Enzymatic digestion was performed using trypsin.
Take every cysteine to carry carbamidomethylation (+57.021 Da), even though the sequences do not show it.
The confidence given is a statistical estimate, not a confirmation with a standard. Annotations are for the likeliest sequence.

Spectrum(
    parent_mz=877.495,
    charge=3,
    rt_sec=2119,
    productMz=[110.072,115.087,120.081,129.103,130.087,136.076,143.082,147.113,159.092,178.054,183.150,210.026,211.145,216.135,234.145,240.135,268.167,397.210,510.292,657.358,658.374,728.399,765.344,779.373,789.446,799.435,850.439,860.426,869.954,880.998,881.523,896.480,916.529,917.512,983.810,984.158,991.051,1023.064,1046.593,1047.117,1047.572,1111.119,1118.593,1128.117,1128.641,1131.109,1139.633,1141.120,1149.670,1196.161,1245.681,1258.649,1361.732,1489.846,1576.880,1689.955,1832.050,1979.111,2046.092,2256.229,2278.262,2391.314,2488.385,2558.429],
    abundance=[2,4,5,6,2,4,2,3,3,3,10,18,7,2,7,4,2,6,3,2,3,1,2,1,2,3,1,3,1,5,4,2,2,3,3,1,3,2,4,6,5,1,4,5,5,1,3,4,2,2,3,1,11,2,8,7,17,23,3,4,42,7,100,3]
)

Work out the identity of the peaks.
m/z 147.11: y(1) +K
m/z 234.15: y(2) +S
m/z 658.37: y(6)
m/z 1149.67: y(10)
m/z 1361.73: y(12) +PD
m/z 1489.85: y(13) +K
m/z 1576.88: y(14) +S
m/z 1689.96: y(15) +L
m/z 881.00: y(16)^2+ +A
m/z 1832.05: y(17) +A
m/z 916.53: y(17)^2+
m/z 1979.11: y(18) +F
m/z 1046.59: y(19)^2+ +L
m/z 1111.12: y(20)^2+ +E
m/z 2278.26: y(21) +G
m/z 1139.63: y(21)^2+
m/z 2391.31: y(22) +L
m/z 1196.16: y(22)^2+
m/z 2488.39: y(23) +P
m/z 143.08: b(2) +AA
m/z 240.14: b(3) +P
m/z 799.44: b(8)
m/z 129.10: y(1)-H2O
m/z 130.09: y(1)-NH3
m/z 216.14: y(2)-H2O
m/z 1131.11: y(21)-NH3^2+
m/z 115.09: a(2)
m/z 183.15: PL-CO internal
m/z 211.15: PL internal
m/z 268.17: PLG internal
m/z 397.21: PLGE internal
m/z 510.29: PLGEL internal
m/z 657.36: PLGELF internal
m/z 110.07: imm H
m/z 120.08: imm F

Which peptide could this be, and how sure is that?
AAPLGELFAALSKPDVHRVPIVDSK (confident, 99%)

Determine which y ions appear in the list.
y1, y2, y6, y10, y12, y13, y14, y15, y16, y17, y18, y19, y20, y21, y22 and y23.

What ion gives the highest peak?
It is y(23) at m/z 2488.385: the last 23 residues (PLGELFAALSKPDVHRVPIVDSK), charge 1+.